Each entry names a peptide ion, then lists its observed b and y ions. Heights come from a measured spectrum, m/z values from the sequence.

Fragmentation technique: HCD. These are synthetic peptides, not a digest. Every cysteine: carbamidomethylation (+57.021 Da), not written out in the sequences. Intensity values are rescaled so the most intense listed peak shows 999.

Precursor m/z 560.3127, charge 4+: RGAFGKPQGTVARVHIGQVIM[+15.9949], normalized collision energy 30
(166.053,612) (y1) / (279.137,184) (y2) / (466.262,92) (y13(3+)) / (489.257,10) (b5) / (521.627,61) (b15(3+)) / (559.322,61) (b16(3+)) / (578.329,71) (b17(3+)) / (583.998,41) (y16(3+))
(617.352,51) (b6) / (621.015,999) (b18(3+)) / (654.038,877) (b19(3+)) / (691.732,122) (b20(3+)) / (781.937,31) (b15(2+)) / (838.479,10) (b16(2+)) / (866.990,20) (b17(2+)) / (931.019,41) (b18(2+))
(980.553,20) (b19(2+))

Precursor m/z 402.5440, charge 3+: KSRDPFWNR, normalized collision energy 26
(175.119,50) (y1) / (238.124,20) (y3(2+)) / (244.135,270) (b4(2+)) / (289.162,110) (y2) / (360.185,420) (y5(2+)) / (366.195,70) (b6(2+)) / (459.235,10) (b7(2+)) / (475.241,519) (y3)
(487.262,300) (b4) / (495.749,40) (y7(2+)) / (539.265,999) (y8(2+)) / (622.310,140) (y4) / (719.362,619) (y5) / (731.383,10) (b6)

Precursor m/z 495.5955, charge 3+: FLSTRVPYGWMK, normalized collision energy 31
(147.113,120) (y1) / (261.160,70) (b2) / (278.153,110) (y2) / (303.174,10) (b5(2+)) / (391.189,10) (y6(2+)) / (464.233,10) (y3) / (521.254,30) (y4) / (569.297,40) (y9(2+))
(604.317,30) (b10(2+)) / (612.813,999) (y10(2+)) / (669.355,270) (y11(2+)) / (684.317,20) (y5) / (781.370,60) (y6) / (880.439,10) (y7)

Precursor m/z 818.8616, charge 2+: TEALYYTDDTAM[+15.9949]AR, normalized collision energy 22
(175.119,40) (y1) / (231.098,310) (b2) / (246.156,80) (y2) / (302.135,999) (b3) / (393.191,80) (y3) / (415.219,619) (b4) / (464.229,80) (y4) / (530.224,20) (y9(2+))
(565.276,80) (y5) / (578.282,390) (b5) / (611.756,80) (y10(2+)) / (668.298,70) (y11(2+)) / (680.303,100) (y6) / (703.816,150) (y12(2+)) / (741.345,150) (b6) / (795.330,250) (y7)
(842.393,40) (b7) / (896.378,539) (y8) / (957.420,20) (b8) / (1059.441,759) (y9) / (1072.447,10) (b9) / (1173.495,10) (b10) / (1222.505,549) (y10) / (1335.589,90) (y11)
(1391.567,10) (b12) / (1406.626,70) (y12)